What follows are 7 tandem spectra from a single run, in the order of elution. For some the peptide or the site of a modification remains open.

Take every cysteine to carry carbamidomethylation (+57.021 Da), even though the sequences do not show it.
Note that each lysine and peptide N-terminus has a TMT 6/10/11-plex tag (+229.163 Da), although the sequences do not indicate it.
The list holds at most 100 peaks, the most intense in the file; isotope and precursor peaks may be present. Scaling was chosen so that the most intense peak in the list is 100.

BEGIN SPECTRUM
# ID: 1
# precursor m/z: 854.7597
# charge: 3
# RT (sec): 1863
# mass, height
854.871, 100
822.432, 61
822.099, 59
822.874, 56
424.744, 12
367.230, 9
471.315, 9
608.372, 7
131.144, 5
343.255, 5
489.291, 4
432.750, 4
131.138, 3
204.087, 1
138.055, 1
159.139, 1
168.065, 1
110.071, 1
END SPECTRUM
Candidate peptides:
  LQHQQLYY[Phospho]SQDDSNRK via the M+1 peak (confidence 0.40)
  LQHQQLY[Phospho]YSQDDSNRK via the M+1 peak (confidence 0.35)
  LQHQQLYYS[Phospho]QDDSNRK via the M+1 peak (confidence 0.15)
The peaks do not settle the modification site.
Marked peaks for the first candidate:
424.744	y5(2+)
367.230	y4(2+)
471.315	b2
608.372	b3
131.144	reporter ion
343.255	b1
489.291	b6(2+)
432.750	b5(2+)
131.138	reporter ion
110.071	immonium H

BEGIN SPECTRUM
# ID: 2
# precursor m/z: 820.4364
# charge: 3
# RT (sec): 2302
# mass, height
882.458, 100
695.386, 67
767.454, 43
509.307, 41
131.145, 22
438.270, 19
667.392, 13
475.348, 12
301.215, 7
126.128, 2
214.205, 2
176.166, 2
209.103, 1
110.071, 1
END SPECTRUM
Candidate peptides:
  AHAWPSPY[Phospho]KDYEVK via the M+1 peak (confidence 0.75)
  AHAWPS[Phospho]PYKDYEVK via the M+1 peak (confidence 0.10)
The peaks do not settle the modification site.
Marked peaks for the first candidate:
882.458	y10(2+)
695.386	b4
767.454	y4
509.307	b3
131.145	reporter ion
438.270	b2
667.392	a4
475.348	y2
301.215	b1
126.128	reporter ion
209.103	int HA
110.071	immonium H

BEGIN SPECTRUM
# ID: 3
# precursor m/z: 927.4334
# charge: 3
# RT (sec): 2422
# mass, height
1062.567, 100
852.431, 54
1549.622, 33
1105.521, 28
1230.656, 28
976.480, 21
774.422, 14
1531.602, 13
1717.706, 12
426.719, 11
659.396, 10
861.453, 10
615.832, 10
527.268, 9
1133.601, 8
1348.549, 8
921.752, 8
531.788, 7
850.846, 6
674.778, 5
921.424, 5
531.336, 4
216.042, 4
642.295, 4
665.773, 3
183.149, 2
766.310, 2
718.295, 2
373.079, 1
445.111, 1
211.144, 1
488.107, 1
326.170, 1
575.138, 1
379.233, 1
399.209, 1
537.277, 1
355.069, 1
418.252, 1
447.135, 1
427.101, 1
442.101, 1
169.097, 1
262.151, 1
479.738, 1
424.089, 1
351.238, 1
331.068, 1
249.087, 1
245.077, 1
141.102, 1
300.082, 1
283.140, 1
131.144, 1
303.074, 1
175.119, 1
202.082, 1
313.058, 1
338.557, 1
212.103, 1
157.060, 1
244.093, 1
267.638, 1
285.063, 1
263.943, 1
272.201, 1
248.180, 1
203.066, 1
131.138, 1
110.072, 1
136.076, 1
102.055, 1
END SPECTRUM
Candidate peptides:
  STLQDSDEY[Phospho]SNPAPLPLDQHSR via the M+1 peak (confidence 0.99)
Marked peaks:
1062.567	y9
852.431	y7
1549.622	b11
1105.521	b8
1230.656	y11
976.480	b7
774.422	b5
1531.602	b11-H2O
1717.706	b13
426.719	y7(2+)
659.396	b4
861.453	b6
615.832	y11(2+)
527.268	y4
1133.601	y10
1348.549	b9
921.752	parent-NH3(3+) isotope
531.788	y9(2+)
921.424	parent-NH3(3+)
531.336	b3
216.042	immonium Y(ph)
642.295	y5
183.149	int PL-CO
373.079	int EY[Phospho]
445.111	int Y[Phospho]SN
211.144	int PL
488.107	int DEY[Phospho]
326.170	int PLD
575.138	int SDEY[Phospho]
379.233	int PAPL
399.209	y3
355.069	int EY[Phospho]-H2O
418.252	b2
447.135	int DSDE
427.101	int Y[Phospho]SN-H2O
169.097	int PA
262.151	y2
331.068	int Y[Phospho]S
245.077	int DE
141.102	int PA-CO
283.140	int NPA
131.144	reporter ion
303.074	int Y[Phospho]S-CO
175.119	y1
202.082	int SN
313.058	int Y[Phospho]S-H2O
212.103	int NP
244.093	int QD
203.066	int DS
131.138	reporter ion
110.072	immonium H
136.076	immonium Y
102.055	immonium E

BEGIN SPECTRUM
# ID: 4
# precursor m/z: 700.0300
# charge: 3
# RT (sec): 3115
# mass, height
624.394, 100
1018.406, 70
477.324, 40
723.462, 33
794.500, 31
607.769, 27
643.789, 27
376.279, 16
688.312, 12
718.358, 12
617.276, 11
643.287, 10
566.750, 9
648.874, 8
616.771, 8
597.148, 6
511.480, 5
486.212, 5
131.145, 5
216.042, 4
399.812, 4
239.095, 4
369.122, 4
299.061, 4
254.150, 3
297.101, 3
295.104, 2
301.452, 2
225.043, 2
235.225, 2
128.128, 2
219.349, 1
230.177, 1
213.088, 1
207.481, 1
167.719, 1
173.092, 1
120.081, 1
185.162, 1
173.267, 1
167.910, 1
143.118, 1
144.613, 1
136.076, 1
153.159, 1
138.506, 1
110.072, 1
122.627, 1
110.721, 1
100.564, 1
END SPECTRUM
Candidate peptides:
  ANSTDY[Phospho]GLTAAVFTK via the M+1 peak (confidence 0.98)
Marked peaks:
624.394	y3
1018.406	b7
477.324	y2
723.462	y4
794.500	y5
376.279	y1
718.358	b5
131.145	reporter ion
216.042	immonium Y(ph)
128.128	reporter ion
173.092	int TA
120.081	immonium F
136.076	immonium Y

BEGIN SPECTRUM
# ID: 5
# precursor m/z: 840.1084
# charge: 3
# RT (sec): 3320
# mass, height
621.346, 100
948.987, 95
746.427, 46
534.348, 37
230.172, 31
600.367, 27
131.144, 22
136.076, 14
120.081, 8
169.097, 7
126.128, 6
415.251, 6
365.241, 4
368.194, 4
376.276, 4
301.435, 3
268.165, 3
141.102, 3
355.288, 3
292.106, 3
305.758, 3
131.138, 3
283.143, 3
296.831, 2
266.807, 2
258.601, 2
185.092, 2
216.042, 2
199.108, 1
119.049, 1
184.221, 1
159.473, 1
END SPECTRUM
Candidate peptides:
  YLDPEY[Phospho]IDRIAIPDASK via the M+1 peak (confidence 0.90)
Marked peaks:
621.346	b3
948.987	y14(2+)
746.427	y5
534.348	y3
230.172	tag ion
600.367	y9(2+)
131.144	reporter ion
136.076	immonium Y
126.128	reporter ion
365.241	a1
376.276	y1
131.138	reporter ion
216.042	immonium Y(ph)

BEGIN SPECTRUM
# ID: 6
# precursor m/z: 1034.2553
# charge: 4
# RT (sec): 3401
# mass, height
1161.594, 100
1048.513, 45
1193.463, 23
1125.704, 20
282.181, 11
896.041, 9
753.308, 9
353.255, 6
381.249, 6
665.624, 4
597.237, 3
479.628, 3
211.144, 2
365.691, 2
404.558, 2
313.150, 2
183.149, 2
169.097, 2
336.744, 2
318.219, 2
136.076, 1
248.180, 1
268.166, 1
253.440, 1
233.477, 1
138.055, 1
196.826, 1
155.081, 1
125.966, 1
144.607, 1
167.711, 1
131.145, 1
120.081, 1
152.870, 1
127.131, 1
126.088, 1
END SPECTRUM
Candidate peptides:
  ENSGSSSIGIPIAVPTPSPPTIGPAAPGSAPGSQY[Phospho]GTM[Oxidation]TR via the M+1 peak (confidence 0.55)
Marked peaks:
1161.594	b10
1048.513	b9
1193.463	y10
282.181	int PIA
753.308	y14(2+)
381.249	int IGIP
597.237	y10(2+)
211.144	int IP
313.150	int APGS
183.149	int IP-CO
169.097	int PA
136.076	immonium Y
268.166	int GIP
155.081	int GP
131.145	reporter ion
127.131	reporter ion

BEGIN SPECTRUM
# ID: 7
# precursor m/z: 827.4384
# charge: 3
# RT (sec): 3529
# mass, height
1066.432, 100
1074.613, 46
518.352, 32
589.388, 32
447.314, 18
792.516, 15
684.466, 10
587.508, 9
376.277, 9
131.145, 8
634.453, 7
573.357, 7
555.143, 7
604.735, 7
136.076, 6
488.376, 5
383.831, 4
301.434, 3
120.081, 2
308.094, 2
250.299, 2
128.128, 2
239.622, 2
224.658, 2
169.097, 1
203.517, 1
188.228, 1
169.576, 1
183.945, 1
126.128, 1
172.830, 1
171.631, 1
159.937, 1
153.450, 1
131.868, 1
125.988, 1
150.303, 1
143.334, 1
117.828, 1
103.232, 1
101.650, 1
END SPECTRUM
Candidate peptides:
  SYDY[Phospho]DLIIIGGGSGGLAAAK via the M+1 peak (confidence 0.60)
  SY[Phospho]DYDLIIIGGGSGGLAAAK via the M+1 peak (confidence 0.30)
The peaks do not settle the modification site.
Marked peaks for the first candidate:
1066.432	b6
1074.613	y11
518.352	y3
589.388	y4
447.314	y2
376.277	y1
131.145	reporter ion
136.076	immonium Y
128.128	reporter ion
126.128	reporter ion

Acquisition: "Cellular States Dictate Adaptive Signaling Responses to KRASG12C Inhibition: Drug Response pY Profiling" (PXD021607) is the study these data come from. The origin of the sample is Homo sapiens. Experimental condition: material: KRAS G12C lung cancer cell lines; genotype: KRAS G12C; extract: phosphotyrosine peptide enrichment (anti-pY-1000 and IMAC). The protein sample was treated with trypsin for digestion. The measurements were made on Q Exactive.